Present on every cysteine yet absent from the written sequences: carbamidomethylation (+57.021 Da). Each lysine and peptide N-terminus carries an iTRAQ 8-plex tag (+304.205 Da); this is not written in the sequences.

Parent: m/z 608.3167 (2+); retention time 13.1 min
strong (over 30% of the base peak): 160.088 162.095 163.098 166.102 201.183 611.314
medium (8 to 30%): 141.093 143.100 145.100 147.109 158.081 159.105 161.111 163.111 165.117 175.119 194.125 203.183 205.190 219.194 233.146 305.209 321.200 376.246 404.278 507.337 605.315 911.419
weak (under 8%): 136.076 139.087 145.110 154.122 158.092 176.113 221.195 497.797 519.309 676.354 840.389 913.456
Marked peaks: 175.12 = y1; 611.31 = y5; 840.39 = y8; 376.25 = b1; 605.32 = b4; 676.35 = b5; 158.09 = y1-NH3; 136.08 = immonium Y
Leading candidate: AGGN(deam)AYTTR
P(correct): 0.98
Mods: deamidation on N4
Elemental formula: C44[13C]7H82N15[15N]O18
Calculated monoisotopic mass: 1214.6198 Da
Error: -0.8 ppm
Cleavages seen: 4 of 8
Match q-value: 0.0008
Protein's organism: Microcystis aeruginosa
Measured neutral mass: 1214.619 Da

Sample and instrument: In terms of species, the sample is from Microcystis aeruginosa. Proteins were proteolysed with trypsin. The fragmentation method was HCD, and the measurements were made on Q Exactive HF.